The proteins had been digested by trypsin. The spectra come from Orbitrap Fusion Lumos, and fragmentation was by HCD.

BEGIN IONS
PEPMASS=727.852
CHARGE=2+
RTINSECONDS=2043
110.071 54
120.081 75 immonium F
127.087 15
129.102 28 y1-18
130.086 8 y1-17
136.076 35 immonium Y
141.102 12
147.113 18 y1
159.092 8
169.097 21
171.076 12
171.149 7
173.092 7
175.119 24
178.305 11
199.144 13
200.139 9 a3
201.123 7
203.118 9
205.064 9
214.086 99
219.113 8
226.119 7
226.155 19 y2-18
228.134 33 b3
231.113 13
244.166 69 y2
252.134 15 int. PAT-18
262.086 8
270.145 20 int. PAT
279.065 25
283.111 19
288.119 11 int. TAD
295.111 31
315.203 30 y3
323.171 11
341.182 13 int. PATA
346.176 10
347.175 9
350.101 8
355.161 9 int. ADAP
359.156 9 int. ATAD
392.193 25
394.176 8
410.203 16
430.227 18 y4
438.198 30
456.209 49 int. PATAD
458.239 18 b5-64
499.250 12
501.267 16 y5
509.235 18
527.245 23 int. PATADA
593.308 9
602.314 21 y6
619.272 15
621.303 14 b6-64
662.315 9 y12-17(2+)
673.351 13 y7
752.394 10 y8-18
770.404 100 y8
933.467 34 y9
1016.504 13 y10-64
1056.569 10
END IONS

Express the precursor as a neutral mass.
Neutral mass = 2 × (m/z − 1.00728) = 1453.689 Da.

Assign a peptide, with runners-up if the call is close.
#1 GGIFM(ox)YPATADAPK - 0.99